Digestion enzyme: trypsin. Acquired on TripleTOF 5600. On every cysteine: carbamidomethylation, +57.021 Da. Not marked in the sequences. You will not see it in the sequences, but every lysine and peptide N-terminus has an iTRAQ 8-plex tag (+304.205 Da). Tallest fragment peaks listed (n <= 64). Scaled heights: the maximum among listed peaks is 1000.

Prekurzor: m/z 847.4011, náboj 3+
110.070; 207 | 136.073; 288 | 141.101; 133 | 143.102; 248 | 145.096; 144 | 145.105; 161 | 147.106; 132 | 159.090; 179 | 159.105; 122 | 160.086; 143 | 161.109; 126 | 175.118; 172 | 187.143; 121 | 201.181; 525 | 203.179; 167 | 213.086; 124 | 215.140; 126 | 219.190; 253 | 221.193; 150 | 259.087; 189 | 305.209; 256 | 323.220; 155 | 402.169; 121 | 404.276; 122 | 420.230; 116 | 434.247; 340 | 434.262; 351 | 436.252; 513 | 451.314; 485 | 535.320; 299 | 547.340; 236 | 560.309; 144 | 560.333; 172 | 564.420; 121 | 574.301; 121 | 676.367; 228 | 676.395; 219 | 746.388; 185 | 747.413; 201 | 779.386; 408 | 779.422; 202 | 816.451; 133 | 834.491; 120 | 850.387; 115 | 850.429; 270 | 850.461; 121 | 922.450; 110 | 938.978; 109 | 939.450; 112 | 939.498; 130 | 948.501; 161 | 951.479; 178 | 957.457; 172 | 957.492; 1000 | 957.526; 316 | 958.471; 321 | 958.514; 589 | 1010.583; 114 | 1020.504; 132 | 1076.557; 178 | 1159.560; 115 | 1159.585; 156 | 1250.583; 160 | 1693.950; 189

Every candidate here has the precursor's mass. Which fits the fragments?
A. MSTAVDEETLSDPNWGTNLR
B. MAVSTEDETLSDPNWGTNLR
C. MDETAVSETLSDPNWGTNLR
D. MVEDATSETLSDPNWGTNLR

Option D.

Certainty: 99%
Matched peaks: 175.118 (y1 +R) | 560.309 (y5) | 746.388 (y6 +W) | 957.492 (y8 +PN) | 1159.560 (y10 +SD) | 436.252 (b1 +M) | 535.320 (b2 +V) | 779.386 (b4 +ED) | 850.429 (b5 +A) | 951.479 (b6 +T) | 939.498 (y8-H2O) | 1020.504 (b7-H2O) | 1250.583 (b9-H2O) | 159.090 (immonium W) | 305.209 (intact tag)